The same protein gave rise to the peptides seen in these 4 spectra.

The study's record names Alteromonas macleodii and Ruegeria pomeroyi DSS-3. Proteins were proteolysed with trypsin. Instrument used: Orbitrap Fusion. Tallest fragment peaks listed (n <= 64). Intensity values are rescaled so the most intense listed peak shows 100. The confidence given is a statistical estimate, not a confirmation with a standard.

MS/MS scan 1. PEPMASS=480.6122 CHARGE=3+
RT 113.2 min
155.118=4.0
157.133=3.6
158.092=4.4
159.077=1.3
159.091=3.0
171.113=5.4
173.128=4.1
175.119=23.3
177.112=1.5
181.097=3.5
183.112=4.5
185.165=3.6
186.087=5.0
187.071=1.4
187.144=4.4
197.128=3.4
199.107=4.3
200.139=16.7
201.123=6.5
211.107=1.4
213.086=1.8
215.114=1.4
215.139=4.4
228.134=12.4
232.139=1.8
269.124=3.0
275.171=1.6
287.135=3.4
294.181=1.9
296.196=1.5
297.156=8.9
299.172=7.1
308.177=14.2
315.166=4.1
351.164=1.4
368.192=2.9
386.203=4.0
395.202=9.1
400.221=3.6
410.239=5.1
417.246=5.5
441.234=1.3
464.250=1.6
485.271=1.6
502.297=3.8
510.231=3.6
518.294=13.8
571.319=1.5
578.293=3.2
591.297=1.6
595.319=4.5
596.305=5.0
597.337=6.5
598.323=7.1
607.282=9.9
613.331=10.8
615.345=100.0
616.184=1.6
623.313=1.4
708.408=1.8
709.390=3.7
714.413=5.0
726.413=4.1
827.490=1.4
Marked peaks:
m/z 615.345: y5+
m/z 175.119: y1+
m/z 200.139: a2+
m/z 308.177: y5++
m/z 518.294: y4+
m/z 228.134: b2+
m/z 613.331: b6+
m/z 297.156: b3-H2O+
m/z 598.323: y5-NH3+
m/z 299.172: y5-H2O++
m/z 201.123: LS internal
m/z 597.337: y5-H2O+
m/z 417.246: y3+
m/z 171.113: LG internal
m/z 410.239: b4-H2O+
m/z 714.413: y6+
m/z 186.087: GQ internal
m/z 596.305: b6-NH3+
m/z 183.112: LS-H2O internal
m/z 595.319: b6-H2O+
m/z 187.144: TL-CO internal
m/z 158.092: y1-NH3+
m/z 215.139: TL internal
m/z 199.107: PT internal
m/z 726.413: b7+
m/z 315.166: b3+
m/z 173.128: LS-CO internal
m/z 386.203: SLGQ internal
m/z 709.390: b7-NH3+
m/z 400.221: y3-NH3+
m/z 181.097: PT-H2O internal
m/z 287.135: y2-NH3+
m/z 197.128: VP internal
m/z 708.408: b7-H2O+
m/z 485.271: b5+
m/z 211.107: b2-NH3+
m/z 827.490: y7+
m/z 441.234: PTLE internal
Candidate sequences:
1) NLSLGQLVPTLER | 0.99

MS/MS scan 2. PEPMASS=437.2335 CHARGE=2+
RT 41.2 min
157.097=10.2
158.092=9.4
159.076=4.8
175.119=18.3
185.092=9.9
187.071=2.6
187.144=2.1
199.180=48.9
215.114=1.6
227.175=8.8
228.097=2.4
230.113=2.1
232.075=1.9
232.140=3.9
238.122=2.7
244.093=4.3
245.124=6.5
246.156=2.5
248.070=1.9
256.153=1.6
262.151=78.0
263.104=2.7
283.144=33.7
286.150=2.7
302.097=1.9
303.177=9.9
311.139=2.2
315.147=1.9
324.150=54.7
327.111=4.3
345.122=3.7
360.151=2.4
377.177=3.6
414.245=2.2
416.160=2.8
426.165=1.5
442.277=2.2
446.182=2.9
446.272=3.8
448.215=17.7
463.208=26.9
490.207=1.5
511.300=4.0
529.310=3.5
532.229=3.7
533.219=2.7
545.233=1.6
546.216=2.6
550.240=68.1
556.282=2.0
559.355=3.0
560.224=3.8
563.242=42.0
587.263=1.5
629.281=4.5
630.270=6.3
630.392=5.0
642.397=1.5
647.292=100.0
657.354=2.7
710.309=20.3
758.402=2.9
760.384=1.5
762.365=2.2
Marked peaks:
m/z 647.292: y6+
m/z 550.240: y5+
m/z 324.150: y6++
m/z 199.180: a2+
m/z 463.208: y4+
m/z 175.119: y1+
m/z 157.097: PS-CO internal
m/z 185.092: PS internal
m/z 303.177: y3+
m/z 158.092: y1-NH3+
m/z 227.175: b2+
m/z 630.270: y6-NH3+
m/z 629.281: y6-H2O+
m/z 327.111: PSC[+57.0215]-H2O internal
m/z 232.140: y2+
m/z 345.122: PSC[+57.0215] internal
m/z 532.229: y5-H2O+
m/z 446.182: y4-NH3+
m/z 416.160: PSC[+57.0215]A internal
m/z 286.150: y3-NH3+
m/z 248.070: SC[+57.0215] internal
m/z 315.147: y6-H2O++
m/z 232.075: C[+57.0215]A internal
m/z 215.114: y2-NH3+
Candidate sequences:
1) LLPSC[+57.0215]AGR | 0.99
Looks chimeric with: YFDADSR, charge 2, m/z 437.19; its peaks: y2+ 262.151, b2+ 311.139, y3+ 377.177, b3+ 426.165, y4+ 448.215, y5+ 563.242, y6+ 710.309

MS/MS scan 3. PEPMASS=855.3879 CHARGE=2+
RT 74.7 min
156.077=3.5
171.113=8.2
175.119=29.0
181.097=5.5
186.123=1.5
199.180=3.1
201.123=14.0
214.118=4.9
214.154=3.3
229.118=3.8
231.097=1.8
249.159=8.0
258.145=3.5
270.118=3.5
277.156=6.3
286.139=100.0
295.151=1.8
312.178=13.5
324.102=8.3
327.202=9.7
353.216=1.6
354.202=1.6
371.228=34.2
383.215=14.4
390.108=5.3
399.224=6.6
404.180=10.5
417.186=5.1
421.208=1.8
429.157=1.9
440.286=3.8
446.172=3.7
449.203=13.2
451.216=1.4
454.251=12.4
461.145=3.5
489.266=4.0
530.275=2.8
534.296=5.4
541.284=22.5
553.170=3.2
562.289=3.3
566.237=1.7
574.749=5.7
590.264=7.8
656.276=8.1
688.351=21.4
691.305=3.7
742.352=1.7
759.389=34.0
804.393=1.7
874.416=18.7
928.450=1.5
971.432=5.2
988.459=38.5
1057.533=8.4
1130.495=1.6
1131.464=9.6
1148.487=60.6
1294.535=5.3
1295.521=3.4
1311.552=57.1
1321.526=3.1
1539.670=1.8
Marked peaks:
m/z 286.139: b3+
m/z 1148.487: y10+
m/z 1311.552: y11+
m/z 988.459: y9+
m/z 371.228: a4+
m/z 759.389: y7+
m/z 175.119: y1+
m/z 541.284: y5+
m/z 688.351: y6+
m/z 874.416: y8+
m/z 383.215: y3+
m/z 201.123: DI-CO internal
m/z 312.178: y2+
m/z 449.203: GDIY internal
m/z 454.251: y4+
m/z 1131.464: y10-NH3+
m/z 324.102: YC[+57.0215] internal
m/z 171.113: b2+
m/z 656.276: y11++
m/z 249.159: IY-CO internal
m/z 399.224: b4+
m/z 277.156: IY internal
m/z 574.749: y10++
m/z 534.296: a5+
m/z 1294.535: y11-NH3+
m/z 390.108: C[+57.0215]ND internal
m/z 971.432: y9-NH3+
m/z 229.118: DI internal
m/z 258.145: a3+
m/z 461.145: C[+57.0215]NDA internal
m/z 562.289: b5+
m/z 553.170: YC[+57.0215]ND internal
m/z 1539.670: y13+
m/z 295.151: y2-NH3+
m/z 566.237: y10-NH3++
Candidate sequences:
1) LGDIYC[+57.0215]NDAFSAAHR | 0.99

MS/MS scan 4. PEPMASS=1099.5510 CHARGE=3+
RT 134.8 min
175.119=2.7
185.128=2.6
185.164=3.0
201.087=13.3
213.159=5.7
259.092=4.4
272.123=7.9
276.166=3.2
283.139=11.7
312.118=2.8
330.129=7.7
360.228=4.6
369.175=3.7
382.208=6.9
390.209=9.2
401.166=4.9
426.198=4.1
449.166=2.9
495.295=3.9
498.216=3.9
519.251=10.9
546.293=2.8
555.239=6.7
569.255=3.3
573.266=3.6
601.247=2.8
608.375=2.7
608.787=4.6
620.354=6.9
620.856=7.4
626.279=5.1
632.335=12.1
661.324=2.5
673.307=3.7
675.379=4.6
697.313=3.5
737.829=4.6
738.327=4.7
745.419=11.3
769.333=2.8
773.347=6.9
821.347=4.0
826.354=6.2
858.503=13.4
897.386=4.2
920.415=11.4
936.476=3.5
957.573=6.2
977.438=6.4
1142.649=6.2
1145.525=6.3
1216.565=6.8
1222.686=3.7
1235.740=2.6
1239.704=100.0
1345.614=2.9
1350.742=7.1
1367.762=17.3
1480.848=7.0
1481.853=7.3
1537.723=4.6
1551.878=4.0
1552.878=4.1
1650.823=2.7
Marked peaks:
m/z 1239.704: y11+
m/z 1367.762: y12+
m/z 858.503: y7+
m/z 201.087: AE internal
m/z 632.335: y5+
m/z 283.139: QPG internal
m/z 920.415: b8+
m/z 745.419: y6+
m/z 519.251: y4+
m/z 390.209: y3+
m/z 272.123: AAE internal
m/z 330.129: AEE internal
m/z 620.856: y11++ iso1
m/z 1481.853: y13+ iso1
m/z 1350.742: y12-NH3+
m/z 1480.848: y13+
m/z 382.208: PGQV internal
m/z 620.354: y11++
m/z 1216.565: b12+
m/z 977.438: b9+
m/z 1145.525: b11+
m/z 957.573: y8+
m/z 1142.649: y10+
m/z 213.159: b2+
m/z 401.166: AAEE internal
m/z 360.228: b3+
m/z 675.379: y12-H2O++
m/z 259.092: EE internal
m/z 1552.878: y14+ iso1
m/z 821.347: b7+
m/z 1551.878: y14+
m/z 495.295: PGQVL internal
m/z 498.216: PAAEE internal
m/z 369.175: PAAE internal
m/z 1222.686: y11-NH3+
m/z 569.255: PAAEEA internal
m/z 276.166: y2+
m/z 185.164: a2+
m/z 1345.614: b13+
m/z 449.166: FADD internal
m/z 312.118: AEE-H2O internal
m/z 546.293: b5+
m/z 175.119: y1+
m/z 608.375: PGQVLL internal
m/z 185.128: AL internal
m/z 661.324: b6+
Candidate sequences:
1) VLFADDC[+57.0215]VGPAAEEAAEALQPGQVLLLENTR | 0.99

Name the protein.
Phosphoglycerate kinase (pgk, Q5LR94, Ruegeria pomeroyi).

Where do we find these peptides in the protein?
NLSLGQLVPTLER (70-82), VLFADDCVGPAAEEAAEALQPGQVLLLENTR (88-118), LGDIYCNDAFSAAHR (137-151), LLPSCAGR (162-169).

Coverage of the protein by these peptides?
17% (67 of 398 residues).